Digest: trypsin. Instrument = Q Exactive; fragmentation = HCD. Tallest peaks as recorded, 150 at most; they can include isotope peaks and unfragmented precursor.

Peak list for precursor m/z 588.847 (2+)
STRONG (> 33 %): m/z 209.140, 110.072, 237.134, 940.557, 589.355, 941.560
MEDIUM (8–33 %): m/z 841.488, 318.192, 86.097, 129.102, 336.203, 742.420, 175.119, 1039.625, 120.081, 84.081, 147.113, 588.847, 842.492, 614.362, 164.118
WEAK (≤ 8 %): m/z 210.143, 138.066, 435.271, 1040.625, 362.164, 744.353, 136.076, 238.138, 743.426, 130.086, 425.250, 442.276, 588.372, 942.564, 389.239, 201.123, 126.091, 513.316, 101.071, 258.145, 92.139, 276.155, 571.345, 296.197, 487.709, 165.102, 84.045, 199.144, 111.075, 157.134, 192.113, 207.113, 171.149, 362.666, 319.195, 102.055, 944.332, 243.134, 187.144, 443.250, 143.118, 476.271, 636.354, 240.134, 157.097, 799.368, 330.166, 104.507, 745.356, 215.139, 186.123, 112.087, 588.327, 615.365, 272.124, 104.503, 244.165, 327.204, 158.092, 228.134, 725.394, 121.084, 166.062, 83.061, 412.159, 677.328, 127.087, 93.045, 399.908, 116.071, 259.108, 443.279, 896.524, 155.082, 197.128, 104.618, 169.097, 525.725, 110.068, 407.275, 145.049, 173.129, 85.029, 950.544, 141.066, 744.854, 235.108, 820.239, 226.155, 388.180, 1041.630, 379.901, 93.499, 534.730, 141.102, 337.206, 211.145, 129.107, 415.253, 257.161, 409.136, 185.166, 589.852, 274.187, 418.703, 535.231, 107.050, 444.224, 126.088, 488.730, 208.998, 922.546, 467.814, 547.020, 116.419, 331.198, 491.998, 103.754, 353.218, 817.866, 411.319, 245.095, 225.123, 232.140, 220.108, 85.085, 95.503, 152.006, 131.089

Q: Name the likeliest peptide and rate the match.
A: HVVVQTAPAVR (99%)

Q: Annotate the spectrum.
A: 84.05 imm Q-NH3, 101.07 imm Q, 110.07 imm H, 111.08 imm H 13C, 112.09 imm R-NH3, 141.10 AP-CO internal, 158.09 y1-NH3, 169.10 AP internal, 171.15 VV-CO internal, 175.12 y1, 199.14 VV internal, 209.14 a2, 210.14 a2 13C, 211.15 a2 13C2, 228.13 VQ internal, 237.13 b2, 238.14 b2 13C, 240.13 APA internal, 257.16 y5^2, 274.19 y2, 318.19 b3-H2O, 319.20 b3-H2O 13C, 327.20 VVQ internal, 336.20 b3, 337.21 b3 13C, 407.28 a4, 425.25 y4-NH3, 435.27 b4, 442.28 y4, 443.25 b9-H2O^2, 443.28 y4 13C, 513.32 y5, 588.85 parent^2, 614.36 y6, 615.37 y6 13C, 725.39 y7-NH3, 742.42 y7, 743.43 y7 13C, 841.49 y8, 842.49 y8 13C, 922.55 y9-H2O, 940.56 y9, 941.56 y9 13C, 942.56 y9 13C2, 1039.63 y10, 1040.63 y10 13C, 1041.63 y10 13C2